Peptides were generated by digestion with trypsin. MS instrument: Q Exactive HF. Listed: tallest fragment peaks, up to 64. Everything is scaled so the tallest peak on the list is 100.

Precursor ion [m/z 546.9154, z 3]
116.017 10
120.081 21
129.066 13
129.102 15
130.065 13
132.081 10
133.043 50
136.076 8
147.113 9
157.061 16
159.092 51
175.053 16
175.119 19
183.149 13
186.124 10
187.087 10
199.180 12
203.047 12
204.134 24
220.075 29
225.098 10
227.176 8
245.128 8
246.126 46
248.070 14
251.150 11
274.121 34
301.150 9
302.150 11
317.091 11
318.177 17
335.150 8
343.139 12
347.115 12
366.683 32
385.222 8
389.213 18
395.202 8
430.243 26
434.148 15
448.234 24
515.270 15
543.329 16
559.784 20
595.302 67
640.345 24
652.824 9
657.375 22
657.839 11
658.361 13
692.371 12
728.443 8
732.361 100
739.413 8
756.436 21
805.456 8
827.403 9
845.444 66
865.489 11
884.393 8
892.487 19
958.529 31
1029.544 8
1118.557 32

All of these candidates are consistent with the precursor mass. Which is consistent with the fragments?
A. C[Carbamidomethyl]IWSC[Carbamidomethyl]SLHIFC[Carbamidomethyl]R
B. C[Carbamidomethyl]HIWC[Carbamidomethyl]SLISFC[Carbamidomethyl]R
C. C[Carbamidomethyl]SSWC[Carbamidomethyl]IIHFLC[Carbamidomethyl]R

Result: C, C[Carbamidomethyl]SSWC[Carbamidomethyl]IIHFLC[Carbamidomethyl]R.

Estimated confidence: 99%
Peak labels: 175.119: y1+ +R | 335.150: y2+ +C[Carbamidomethyl] | 448.234: y3+ +L | 595.302: y4+ +F | 732.361: y5+ +H | 366.683: y5++ | 845.444: y6+ +I | 958.529: y7+ +I | 1118.557: y8+ +C[Carbamidomethyl] | 559.784: y8++ | 652.824: y9++ +W | 248.070: b2+ +C[Carbamidomethyl]S | 317.091: b3-H2O+ | 133.043: a1+ | 220.075: a2+ | 199.180: int II-CO | 227.176: int II | 246.126: int SW-CO | 251.150: int IH | 274.121: int SW | 347.115: int WC[Carbamidomethyl] | 434.148: int SWC[Carbamidomethyl] | 120.081: Imm-F | 159.092: Imm-W